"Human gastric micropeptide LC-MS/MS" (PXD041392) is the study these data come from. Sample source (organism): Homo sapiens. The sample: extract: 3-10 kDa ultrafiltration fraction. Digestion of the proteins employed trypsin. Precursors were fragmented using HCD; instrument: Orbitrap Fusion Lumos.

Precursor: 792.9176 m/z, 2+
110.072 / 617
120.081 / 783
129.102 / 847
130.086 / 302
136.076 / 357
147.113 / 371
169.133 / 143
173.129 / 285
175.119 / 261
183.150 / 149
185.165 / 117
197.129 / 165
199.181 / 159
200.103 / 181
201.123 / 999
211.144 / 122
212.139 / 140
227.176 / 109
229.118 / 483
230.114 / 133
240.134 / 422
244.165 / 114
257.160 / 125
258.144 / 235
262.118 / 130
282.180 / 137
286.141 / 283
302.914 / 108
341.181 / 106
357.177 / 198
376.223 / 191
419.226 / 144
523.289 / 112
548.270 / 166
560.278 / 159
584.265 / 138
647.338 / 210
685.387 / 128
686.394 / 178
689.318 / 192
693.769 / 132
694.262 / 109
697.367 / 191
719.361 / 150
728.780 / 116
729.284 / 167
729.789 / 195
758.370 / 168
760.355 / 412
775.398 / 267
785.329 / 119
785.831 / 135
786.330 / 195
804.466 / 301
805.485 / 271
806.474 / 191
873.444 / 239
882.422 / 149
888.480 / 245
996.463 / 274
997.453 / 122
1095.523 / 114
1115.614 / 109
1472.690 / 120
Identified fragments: 147.113 y1; 419.226 y4; 548.270 y5; 647.338 y6; 775.398 y7; 888.480 y8; 1115.614 y10; 240.134 b2; 341.181 b3; 584.265 b5; 129.102 y1-H2O; 130.086 y1-NH3; 758.370 y7-NH3; 212.139 a2
Peptide call: [Delta:H(2)C(2)]-VNTENLLQVENTGK 0.90
Modified residues: an acetaldehyde adduct on the N-terminus
Monoisotopic mass: 1583.8155 Da
Intensity explained: 25%
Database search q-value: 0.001
Source protein: Phenazine biosynthesis-like domain-containing protein (PBLD, P30039)
Taxon: Homo sapiens
Neutral mass: 1583.821 Da
Order taken from the database: V1-N2, N11-G13